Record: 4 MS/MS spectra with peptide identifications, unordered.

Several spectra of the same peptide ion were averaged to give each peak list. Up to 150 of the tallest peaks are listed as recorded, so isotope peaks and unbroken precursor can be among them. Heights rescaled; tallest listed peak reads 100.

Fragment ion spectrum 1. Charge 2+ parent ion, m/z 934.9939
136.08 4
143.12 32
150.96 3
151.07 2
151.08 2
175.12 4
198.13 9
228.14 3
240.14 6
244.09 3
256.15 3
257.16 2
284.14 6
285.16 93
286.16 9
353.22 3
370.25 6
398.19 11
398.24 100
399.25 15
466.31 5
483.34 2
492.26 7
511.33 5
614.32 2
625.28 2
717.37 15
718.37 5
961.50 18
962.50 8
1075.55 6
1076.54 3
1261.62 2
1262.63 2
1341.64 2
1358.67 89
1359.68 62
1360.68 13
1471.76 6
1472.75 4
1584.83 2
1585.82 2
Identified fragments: 136.08 = immonium Y; 143.12 = a1; 175.12 = y1; 228.14 = internal NL; 256.15 = internal PW-CO; 257.16 = a2; 284.14 = internal PW; 285.16 = b2; 286.16 = b2 iso1; 370.25 = a3; 398.19 = internal PWN; 398.24 = b3; 399.25 = b3 iso1; 483.34 = a4; 492.26 = y4; 511.33 = b4; 717.37 = y7; 718.37 = y7 iso1; 961.50 = y9; 962.50 = y9 iso1; 1075.55 = y10; 1076.54 = y10 iso1; 1261.62 = y11; 1262.63 = y11 iso1; 1341.64 = y12-NH3; 1358.67 = y12; 1359.68 = y12 iso1; 1360.68 = y12 iso2; 1471.76 = y13; 1472.75 = y13 iso1
Rank 1: [+57.0215]-INLIPWNPFPGAPYGR
Match confidence: very high
Cleavages seen: 9 of 15

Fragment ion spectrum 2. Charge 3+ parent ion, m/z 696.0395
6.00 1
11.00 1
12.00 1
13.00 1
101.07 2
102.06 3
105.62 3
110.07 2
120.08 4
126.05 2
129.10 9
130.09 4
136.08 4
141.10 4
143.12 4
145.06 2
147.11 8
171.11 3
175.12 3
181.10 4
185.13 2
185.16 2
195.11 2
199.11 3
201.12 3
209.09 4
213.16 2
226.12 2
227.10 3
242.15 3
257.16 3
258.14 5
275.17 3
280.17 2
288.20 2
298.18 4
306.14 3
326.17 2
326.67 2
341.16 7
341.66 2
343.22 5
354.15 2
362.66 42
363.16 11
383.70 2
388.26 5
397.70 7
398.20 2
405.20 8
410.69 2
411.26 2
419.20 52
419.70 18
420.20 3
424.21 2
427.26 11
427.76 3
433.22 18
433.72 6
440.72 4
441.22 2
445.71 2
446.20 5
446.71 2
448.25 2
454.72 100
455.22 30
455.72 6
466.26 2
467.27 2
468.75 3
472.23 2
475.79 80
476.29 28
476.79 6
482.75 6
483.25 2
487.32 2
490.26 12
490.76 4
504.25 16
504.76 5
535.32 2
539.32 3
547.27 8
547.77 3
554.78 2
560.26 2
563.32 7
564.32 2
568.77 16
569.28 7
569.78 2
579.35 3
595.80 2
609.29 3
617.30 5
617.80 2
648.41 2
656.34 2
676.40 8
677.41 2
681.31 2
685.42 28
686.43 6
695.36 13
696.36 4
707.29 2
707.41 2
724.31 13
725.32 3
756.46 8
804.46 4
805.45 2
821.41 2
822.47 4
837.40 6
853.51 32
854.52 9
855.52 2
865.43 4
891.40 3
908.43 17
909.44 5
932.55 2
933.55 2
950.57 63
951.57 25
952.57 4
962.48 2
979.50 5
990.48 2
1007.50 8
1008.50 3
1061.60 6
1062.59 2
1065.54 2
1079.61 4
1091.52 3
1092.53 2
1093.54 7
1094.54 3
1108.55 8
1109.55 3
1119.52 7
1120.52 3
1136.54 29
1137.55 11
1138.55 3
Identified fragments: 101.07 = immonium Q; 102.06 = immonium E; 110.07 = immonium H; 129.10 = y1-H2O; 130.09 = y1-NH3; 143.12 = internal AV-CO; 147.11 = y1; 171.11 = internal AV; 181.10 = internal PT-H2O; 185.13 = internal LA; 185.16 = internal VL-CO; 195.11 = internal PP; 199.11 = internal PT; 201.12 = internal TV; 209.09 = internal EP-H2O; 213.16 = internal VL; 227.10 = internal EP; 242.15 = internal LQ; 257.16 = y2-H2O; 258.14 = y2-NH3; 275.17 = y2; 280.17 = internal PTV-H2O; 298.18 = internal PTV; 326.17 = internal VEP; 343.22 = y6(2+); 354.15 = b6-NH3(2+); 362.66 = b6(2+); 363.16 = b6(2+) iso1; 388.26 = y3; 410.69 = b7-NH3(2+); 411.26 = internal PTVL; 419.20 = b7(2+); 419.70 = b7(2+) iso1; 420.20 = b7(2+) iso2; 427.26 = y8(2+); 427.76 = y8(2+) iso1; 445.71 = b8-H2O(2+); 446.20 = b8-NH3(2+); 446.71 = b8-NH3(2+) iso1; 454.72 = b8(2+); 455.22 = b8(2+) iso1; 455.72 = b8(2+) iso2; 466.26 = internal PAPTV; 467.27 = y9-NH3(2+); 472.23 = b4; 475.79 = y9(2+); 476.29 = y9(2+) iso1; 476.79 = y9(2+) iso2; 487.32 = y4; 504.25 = b9(2+); 504.76 = b9(2+) iso1; 539.32 = internal PTVLQ; 560.26 = b10-NH3(2+); 563.32 = internal PPAPTV; 564.32 = internal PPAPTV iso1; 568.77 = b10(2+); 569.28 = b10(2+) iso1; 569.78 = b10(2+) iso2; 579.35 = internal PAPTVL; 609.29 = b5; 617.30 = b11(2+); 617.80 = b11(2+) iso1; 685.42 = y6; 686.43 = y6 iso1; 707.29 = b6-NH3; 724.31 = b6; 725.32 = b6 iso1; 756.46 = y7; 837.40 = b7; 853.51 = y8; 854.52 = y8 iso1; 855.52 = y8 iso2; 891.40 = b8-NH3; 908.43 = b8; 909.44 = b8 iso1; 932.55 = y9-H2O; 933.55 = y9-H2O iso1; 950.57 = y9; 951.57 = y9 iso1; 952.57 = y9 iso2; 979.50 = a9; 990.48 = b9-NH3; 1007.50 = b9; 1008.50 = b9 iso1; 1061.60 = y10-H2O; 1062.59 = y10-H2O iso1; 1079.61 = y10; 1108.55 = a10; 1109.55 = a10 iso1; 1119.52 = b10-NH3; 1120.52 = b10-NH3 iso1; 1136.54 = b10; 1137.55 = b10 iso1; 1138.55 = b10 iso2
Rank 1: TGNR[+43.0058]HDLAVEPPAPTVLQK
Match confidence: very high
Cleavages seen: 14 of 18

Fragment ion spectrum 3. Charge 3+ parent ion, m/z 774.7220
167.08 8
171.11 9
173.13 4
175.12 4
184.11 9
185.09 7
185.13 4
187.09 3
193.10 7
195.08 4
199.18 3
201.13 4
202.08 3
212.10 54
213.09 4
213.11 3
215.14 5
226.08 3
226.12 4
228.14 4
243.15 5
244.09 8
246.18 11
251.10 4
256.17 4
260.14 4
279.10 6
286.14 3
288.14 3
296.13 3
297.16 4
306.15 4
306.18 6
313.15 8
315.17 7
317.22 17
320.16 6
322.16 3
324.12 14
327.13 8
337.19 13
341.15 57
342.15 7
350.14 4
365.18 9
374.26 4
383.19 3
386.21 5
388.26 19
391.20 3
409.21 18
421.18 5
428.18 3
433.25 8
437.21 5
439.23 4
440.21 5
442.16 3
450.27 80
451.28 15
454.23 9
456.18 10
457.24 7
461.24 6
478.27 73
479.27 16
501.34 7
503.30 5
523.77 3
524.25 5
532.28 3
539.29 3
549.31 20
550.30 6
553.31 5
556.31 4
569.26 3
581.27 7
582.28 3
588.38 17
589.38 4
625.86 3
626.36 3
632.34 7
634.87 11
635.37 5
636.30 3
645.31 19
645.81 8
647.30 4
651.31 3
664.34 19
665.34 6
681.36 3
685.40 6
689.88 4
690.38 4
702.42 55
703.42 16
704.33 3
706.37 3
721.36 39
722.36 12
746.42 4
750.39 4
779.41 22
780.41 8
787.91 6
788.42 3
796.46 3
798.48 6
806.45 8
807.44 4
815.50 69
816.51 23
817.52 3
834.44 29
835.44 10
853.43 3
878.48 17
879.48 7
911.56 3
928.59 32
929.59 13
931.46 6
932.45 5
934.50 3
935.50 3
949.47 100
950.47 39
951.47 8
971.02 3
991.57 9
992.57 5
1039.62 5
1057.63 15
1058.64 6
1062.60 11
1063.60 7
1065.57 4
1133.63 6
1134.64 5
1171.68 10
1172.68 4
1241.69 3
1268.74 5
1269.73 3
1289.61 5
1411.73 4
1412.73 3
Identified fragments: 171.11 = b2; 228.14 = b3; 243.15 = y4-H2O(2+); 374.26 = y3; 386.21 = b5; 503.30 = y4; 632.34 = y5; 706.37 = y12(2+); 779.41 = y6; 780.41 = y6 iso1; 878.48 = y7; 879.48 = y7 iso1; 991.57 = y8; 992.57 = y8 iso1; 1062.60 = y9; 1063.60 = y9 iso1; 1133.63 = y10; 1134.64 = y10 iso1; 1411.73 = y12; 1412.73 = y12 iso1
Rank 1: VAGGTTTWHDYAALVFEEARK
Match confidence: high
Cleavages seen: 12 of 20

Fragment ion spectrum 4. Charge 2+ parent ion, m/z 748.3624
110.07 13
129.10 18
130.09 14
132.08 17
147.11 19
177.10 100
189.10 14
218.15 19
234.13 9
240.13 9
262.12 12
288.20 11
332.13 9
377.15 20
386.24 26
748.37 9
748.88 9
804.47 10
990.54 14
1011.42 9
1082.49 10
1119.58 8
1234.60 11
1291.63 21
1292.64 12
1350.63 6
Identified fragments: 129.10 = y1-H2O; 130.09 = y1-NH3; 147.11 = y1; 177.10 = a1; 218.15 = y2; 234.13 = a2; 240.13 = internal PAA; 262.12 = b2; 377.15 = b3; 386.24 = y4; 748.37 = parent(2+); 748.88 = parent(2+) iso1; 804.47 = y7; 990.54 = y9; 1011.42 = b8; 1119.58 = y10; 1234.60 = y11; 1291.63 = y12; 1292.64 = y12 iso1
Rank 1: [+57.0215]-FGDEGEYRVPAAK
Match confidence: very high
Cleavages seen: 9 of 12

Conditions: Biological source: Escherichia coli. The fragments were produced by HCD.